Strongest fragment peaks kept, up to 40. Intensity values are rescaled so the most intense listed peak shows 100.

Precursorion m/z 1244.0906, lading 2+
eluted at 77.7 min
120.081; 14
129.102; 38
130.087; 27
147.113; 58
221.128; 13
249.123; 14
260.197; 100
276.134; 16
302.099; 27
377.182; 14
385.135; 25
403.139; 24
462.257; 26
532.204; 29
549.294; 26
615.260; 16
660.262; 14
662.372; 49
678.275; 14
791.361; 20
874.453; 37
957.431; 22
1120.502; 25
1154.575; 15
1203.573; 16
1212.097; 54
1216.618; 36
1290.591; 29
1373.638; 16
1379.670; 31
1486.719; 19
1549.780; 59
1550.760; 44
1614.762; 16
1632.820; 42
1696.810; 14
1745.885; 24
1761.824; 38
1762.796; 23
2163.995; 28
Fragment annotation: 120.081 (Imm-F); 129.102 (y1-18); 130.087 (y1-17); 147.113 (y1); 221.128 (TF-28 internal); 249.123 (TF internal); 260.197 (y2); 276.134 (FQ internal); 302.099 (b3); 377.182 (TFQ internal); 385.135 (b4-18); 462.257 (y4); 532.204 (b5-18); 549.294 (y5); 615.260 (PDLSSD internal); 660.262 (b6-18); 662.372 (y6); 678.275 (b6); 791.361 (b7); 874.453 (y8); 1212.097 (precursor-64(2+)); 1216.618 (y11); 1379.670 (y12); 1549.780 (y14); 1632.820 (y15-64); 1696.810 (y15); 2163.995 (b20-64)
Proposed peptide: DGETFQLM[Oxidation]GLYGREPDLSSDIK [99%]
PTMs: oxidation on M8; Chemical formula: C107H167N27O39S; Calculated mass: 2486.1635 Da; Bonds covered: 12 of 21; Order not fixed by the main ion series: D1-E3, T4-Q6, G9-L10, G12-E14, P15-D16, S19-D20

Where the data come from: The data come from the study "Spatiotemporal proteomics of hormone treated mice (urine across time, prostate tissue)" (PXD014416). Origin (species): Mus musculus. The peptides come from proteins digested with trypsin. Fragmentation: HCD; instrument: Q Exactive.